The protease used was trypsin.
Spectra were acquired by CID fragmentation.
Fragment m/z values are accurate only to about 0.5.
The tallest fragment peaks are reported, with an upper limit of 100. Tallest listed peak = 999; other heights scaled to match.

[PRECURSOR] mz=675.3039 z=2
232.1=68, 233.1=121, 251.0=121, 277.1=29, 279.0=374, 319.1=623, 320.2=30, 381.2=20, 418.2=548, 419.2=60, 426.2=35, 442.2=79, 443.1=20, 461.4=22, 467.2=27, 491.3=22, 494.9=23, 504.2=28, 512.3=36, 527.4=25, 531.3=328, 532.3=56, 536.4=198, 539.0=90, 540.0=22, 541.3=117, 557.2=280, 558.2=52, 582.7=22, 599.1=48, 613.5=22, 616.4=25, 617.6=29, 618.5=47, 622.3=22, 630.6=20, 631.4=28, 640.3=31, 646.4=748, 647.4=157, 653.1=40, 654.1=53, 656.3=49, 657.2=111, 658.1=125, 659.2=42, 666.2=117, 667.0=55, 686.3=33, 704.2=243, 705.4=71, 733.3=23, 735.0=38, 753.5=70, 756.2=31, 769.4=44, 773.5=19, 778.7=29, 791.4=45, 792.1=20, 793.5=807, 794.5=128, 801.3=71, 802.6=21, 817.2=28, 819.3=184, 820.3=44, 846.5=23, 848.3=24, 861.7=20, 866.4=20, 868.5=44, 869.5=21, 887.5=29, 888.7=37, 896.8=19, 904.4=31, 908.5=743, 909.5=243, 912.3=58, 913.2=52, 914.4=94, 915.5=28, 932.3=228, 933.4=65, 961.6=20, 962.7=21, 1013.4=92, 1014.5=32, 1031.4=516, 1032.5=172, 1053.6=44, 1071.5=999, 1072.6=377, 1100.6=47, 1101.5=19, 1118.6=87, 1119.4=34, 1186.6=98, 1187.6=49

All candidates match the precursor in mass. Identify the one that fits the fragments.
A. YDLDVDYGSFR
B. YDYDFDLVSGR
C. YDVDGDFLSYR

B, YDYDFDLVSGR. Ion types: b and y; matched: 4 for A, 18 for B and 4 for C.

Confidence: almost certain, 99%
Annotated peaks: y(2) = 232.1, y(3) = 319.1, y(4) = 418.2, y(5) = 531.3, y(6) = 646.4, y(7) = 793.5, y(8) = 908.5, y(9) = 1071.5, y(9)^2 = 536.4, y(10) = 1186.6, b(2) = 279.0, b(3) = 442.2, b(4) = 557.2, b(5) = 704.2, b(6) = 819.3, b(7) = 932.3, b(8) = 1031.4, b(9) = 1118.6, b(4)-H2O = 539.0, b(5)-H2O = 686.3, b(6)-H2O = 801.3, b(7)-H2O = 914.4, b(8)-H2O = 1013.4, a(2) = 251.0, a(7) = 904.4, precursor-H2O^2 = 666.2, y(4) 13C = 419.2, b(3) 13C = 443.1, y(5) 13C = 532.3, b(4)-H2O 13C = 540.0, b(4) 13C = 558.2, y(6) 13C = 647.4, b(5) 13C = 705.4, y(7) 13C = 794.5, b(6) 13C = 820.3, y(8) 13C = 909.5, b(7)-H2O 13C = 915.5, b(7) 13C = 933.4, b(8)-H2O 13C = 1014.5, b(8) 13C = 1032.5, y(9) 13C = 1072.6, b(9) 13C = 1119.4, y(10) 13C = 1187.6